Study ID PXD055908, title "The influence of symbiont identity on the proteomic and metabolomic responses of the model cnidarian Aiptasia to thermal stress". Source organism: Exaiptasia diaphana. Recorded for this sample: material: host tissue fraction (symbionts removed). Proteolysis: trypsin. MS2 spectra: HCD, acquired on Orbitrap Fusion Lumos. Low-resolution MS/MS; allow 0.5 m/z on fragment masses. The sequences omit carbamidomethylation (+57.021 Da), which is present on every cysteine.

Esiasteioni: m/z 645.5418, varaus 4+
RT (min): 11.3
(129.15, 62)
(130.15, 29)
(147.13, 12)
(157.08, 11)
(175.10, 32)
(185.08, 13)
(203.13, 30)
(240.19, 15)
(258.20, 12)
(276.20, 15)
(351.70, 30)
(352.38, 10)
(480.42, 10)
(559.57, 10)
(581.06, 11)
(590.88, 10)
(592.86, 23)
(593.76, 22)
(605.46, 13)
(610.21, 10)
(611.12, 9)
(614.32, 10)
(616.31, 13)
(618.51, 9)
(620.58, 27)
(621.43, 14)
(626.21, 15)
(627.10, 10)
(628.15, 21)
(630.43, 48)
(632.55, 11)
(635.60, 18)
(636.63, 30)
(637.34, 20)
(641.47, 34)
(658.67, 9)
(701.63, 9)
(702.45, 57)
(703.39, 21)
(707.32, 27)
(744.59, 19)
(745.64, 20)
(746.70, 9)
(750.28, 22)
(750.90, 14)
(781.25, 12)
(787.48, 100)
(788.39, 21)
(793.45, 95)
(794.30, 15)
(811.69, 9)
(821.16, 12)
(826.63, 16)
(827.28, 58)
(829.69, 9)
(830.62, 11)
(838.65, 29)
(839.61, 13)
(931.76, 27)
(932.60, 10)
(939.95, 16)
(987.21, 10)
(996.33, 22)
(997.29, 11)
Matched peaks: 793.45 y21³⁺ | 129.15 y1-H2O | 702.45 y6 | 641.47 parent-H2O⁴⁺ | 175.10 a2 | 203.13 b2 | 838.65 y15²⁺ | 931.76 y17²⁺ | 750.28 y20³⁺ | 996.33 y18²⁺ | 703.39 y6 isotope | 745.64 y13²⁺ | 276.20 y2 | 185.08 b2-H2O | 605.46 y5 | 147.13 y1 | 830.62 y7 | 480.42 y8²⁺
Interpretation: TTEEKEGEGESDKAEEKPAEEEK
ID confidence: almost certain, 99%
Calculated mass: 2578.1406 Da | Mass error: -1.0 ppm | Matched intensity: 38% | Bonds covered: 12 of 22 | Protein match: Failed axon connections protein (A0A913XQ18) | Location: 322-344 | Taxon: Exaiptasia diaphana